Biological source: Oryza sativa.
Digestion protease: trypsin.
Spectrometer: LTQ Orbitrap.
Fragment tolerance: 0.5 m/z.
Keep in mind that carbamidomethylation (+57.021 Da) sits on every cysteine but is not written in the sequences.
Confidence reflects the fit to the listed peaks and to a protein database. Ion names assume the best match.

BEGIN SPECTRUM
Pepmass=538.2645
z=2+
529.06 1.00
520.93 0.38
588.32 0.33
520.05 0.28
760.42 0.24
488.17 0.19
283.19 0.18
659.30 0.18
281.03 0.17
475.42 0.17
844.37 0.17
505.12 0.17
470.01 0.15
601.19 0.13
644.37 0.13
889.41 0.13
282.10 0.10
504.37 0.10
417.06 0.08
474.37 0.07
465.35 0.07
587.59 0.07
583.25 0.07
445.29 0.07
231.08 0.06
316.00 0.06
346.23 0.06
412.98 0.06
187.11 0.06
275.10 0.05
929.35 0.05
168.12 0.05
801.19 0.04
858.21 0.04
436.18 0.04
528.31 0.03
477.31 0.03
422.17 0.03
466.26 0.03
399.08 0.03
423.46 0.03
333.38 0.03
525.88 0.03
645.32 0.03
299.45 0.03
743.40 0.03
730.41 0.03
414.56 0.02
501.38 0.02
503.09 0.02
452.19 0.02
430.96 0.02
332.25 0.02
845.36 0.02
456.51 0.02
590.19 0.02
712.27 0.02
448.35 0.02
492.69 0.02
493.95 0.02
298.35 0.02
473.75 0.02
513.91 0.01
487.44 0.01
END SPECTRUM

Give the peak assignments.
529.06 = prec-H2O²⁺, 588.32 = y(6), 760.42 = y(8), 488.17 = b(5), 659.30 = y(7), 601.19 = b(6), 889.41 = y(9), 417.06 = b(4), 583.25 = b(6)-H2O, 445.29 = y(9)²⁺, 316.00 = b(3), 346.23 = y(4), 187.11 = b(2), 275.10 = y(3), 929.35 = b(10), 801.19 = b(8), 858.21 = b(9), 399.08 = b(4)-H2O, 743.40 = y(8)-NH3, 730.41 = b(7), 712.27 = b(7)-H2O

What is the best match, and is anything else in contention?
{"DAETALEAGAK": "99%"}